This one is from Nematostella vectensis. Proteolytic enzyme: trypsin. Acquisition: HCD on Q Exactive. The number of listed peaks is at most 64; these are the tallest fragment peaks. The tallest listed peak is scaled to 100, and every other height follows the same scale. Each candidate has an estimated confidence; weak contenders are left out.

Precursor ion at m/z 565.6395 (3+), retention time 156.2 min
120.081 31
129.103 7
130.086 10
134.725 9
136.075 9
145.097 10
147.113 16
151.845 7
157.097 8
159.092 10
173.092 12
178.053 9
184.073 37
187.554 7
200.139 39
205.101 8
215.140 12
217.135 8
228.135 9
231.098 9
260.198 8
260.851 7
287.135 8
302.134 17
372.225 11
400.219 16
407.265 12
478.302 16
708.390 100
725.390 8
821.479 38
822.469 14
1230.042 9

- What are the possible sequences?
  1. TANIIETMITEAFLK [confident, 99%]

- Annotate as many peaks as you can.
  y1	147.113
y2	260.198
y3	407.265
y4	478.302
y6	708.390
y7	821.479
b2	173.092
b3	287.135
b4	400.219
y1-18	129.103
y1-17	130.086
a2	145.097
a4	372.225
internal-NI-28	200.139
internal-IT	215.140
internal-NI	228.135
internal-ET	231.098
internal-TEA	302.134
F immonium	120.081

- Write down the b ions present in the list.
  b2, b3 and b4.